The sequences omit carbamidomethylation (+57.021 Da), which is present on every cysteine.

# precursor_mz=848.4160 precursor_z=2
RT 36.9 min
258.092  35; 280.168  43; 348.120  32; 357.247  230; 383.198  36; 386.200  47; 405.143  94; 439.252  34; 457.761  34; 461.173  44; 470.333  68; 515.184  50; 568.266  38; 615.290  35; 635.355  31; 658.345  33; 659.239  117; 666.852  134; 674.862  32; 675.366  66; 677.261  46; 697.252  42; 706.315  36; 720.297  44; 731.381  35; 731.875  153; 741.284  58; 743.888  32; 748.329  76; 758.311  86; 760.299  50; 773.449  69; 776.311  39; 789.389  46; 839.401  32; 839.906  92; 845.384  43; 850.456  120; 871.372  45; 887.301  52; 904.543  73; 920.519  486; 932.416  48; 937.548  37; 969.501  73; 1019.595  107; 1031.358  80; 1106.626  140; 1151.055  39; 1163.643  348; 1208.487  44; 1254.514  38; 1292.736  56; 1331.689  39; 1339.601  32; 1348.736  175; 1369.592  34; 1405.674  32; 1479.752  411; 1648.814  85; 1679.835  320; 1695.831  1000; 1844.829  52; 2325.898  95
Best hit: SEMGQGSVFTMAIPLK
Match confidence: 0.99
Modified residues: none; Formula: C74H122N18O23S2; Theoretical neutral mass: 1694.8372 Da; Precursor mass error: -11.6 ppm; Matched intensity: 64%; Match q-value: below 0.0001; Species: Periconia digitata
Explained peaks:
258.092  35 n/a; 280.168  43 n/a; 348.120  32 b3; 357.247  230 y3; 383.198  36 n/a; 386.200  47 n/a; 405.143  94 b4; 439.252  34 n/a; 457.761  34 n/a; 461.173  44 n/a; 470.333  68 y4; 515.184  50 b5-H2O; 568.266  38 n/a; 615.290  35 n/a; 635.355  31 n/a; 658.345  33 n/a; 659.239  117 b7-H2O; 666.852  134 n/a; 674.862  32 y13++; 675.366  66 n/a; 677.261  46 b7; 697.252  42 n/a; 706.315  36 n/a; 720.297  44 n/a; 731.381  35 y14-H2O++; 731.875  153 y14-NH3++; 741.284  58 n/a; 743.888  32 n/a; 748.329  76 a8; 758.311  86 b8-H2O; 760.299  50 n/a; 773.449  69 y7; 776.311  39 b8; 789.389  46 n/a; 839.401  32 precursor-H2O++; 839.906  92 precursor-NH3++; 845.384  43 n/a; 850.456  120 n/a; 871.372  45 n/a; 887.301  52 n/a; 904.543  73 n/a; 920.519  486 y8; 932.416  48 n/a; 937.548  37 n/a; 969.501  73 n/a; 1019.595  107 y9; 1031.358  80 n/a; 1106.626  140 y10; 1151.055  39 n/a; 1163.643  348 y11; 1208.487  44 b12-H2O; 1254.514  38 n/a; 1292.736  56 n/a; 1331.689  39 y13-NH3; 1339.601  32 b13; 1348.736  175 y13; 1369.592  34 n/a; 1405.674  32 n/a; 1479.752  411 y14; 1648.814  85 n/a; 1679.835  320 n/a; 1695.831  1000 precursor; 1844.829  52 n/a; 2325.898  95 n/a

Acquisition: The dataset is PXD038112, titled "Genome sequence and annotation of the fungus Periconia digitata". Organism(s): Periconia digitata. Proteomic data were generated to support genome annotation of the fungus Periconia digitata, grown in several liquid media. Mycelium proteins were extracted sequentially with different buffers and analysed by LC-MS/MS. Cleaved with trypsin. What were the spectra measured on? timsTOF Pro.